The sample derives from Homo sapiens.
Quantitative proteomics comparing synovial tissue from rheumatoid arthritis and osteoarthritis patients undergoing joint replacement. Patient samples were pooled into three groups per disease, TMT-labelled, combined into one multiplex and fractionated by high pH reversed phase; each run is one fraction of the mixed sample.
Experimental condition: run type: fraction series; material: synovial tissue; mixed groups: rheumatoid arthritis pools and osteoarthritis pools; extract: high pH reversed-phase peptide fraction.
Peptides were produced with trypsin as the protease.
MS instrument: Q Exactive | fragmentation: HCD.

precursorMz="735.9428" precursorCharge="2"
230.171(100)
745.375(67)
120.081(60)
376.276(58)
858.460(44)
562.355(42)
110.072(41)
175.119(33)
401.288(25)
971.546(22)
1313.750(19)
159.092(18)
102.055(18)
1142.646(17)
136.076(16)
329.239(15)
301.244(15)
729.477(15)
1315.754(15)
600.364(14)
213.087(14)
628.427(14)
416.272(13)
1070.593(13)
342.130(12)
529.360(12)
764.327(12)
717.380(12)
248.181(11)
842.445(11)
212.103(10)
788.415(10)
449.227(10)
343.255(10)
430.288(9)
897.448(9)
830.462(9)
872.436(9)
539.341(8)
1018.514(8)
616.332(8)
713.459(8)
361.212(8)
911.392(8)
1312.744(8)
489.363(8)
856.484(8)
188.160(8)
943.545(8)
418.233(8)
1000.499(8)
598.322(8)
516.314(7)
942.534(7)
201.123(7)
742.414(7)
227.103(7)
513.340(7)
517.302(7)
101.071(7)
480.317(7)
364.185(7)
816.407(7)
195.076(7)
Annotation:
- y1 +R, 175.119
- y3 +IL, 401.288
- y4 +D, 516.314
- y6 +PE, 742.414
- y8 +VT, 942.534
- y10 +SI, 1142.646
- b1 +(+229.16)-V, 329.239
- b2 +S, 416.272
- b3 +I, 529.360
- b4 +V, 628.427
- b5 +T, 729.477
- b8 +PED, 1070.593
- a1, 301.244
- immonium E, 102.055
- cleaved tag, 230.171
- y8 13C, 943.545
Leading candidate: (+229.16)-VSIVTPEDILR
Confidence in the match: near certain, 99%
Mods: a TMT 6/10/11-plex tag on the N-terminus
Elemental formula: C63[13C]4H116N15[15N]O20
Share of listed intensity explained: 30%
Bonds covered: 8 of 10
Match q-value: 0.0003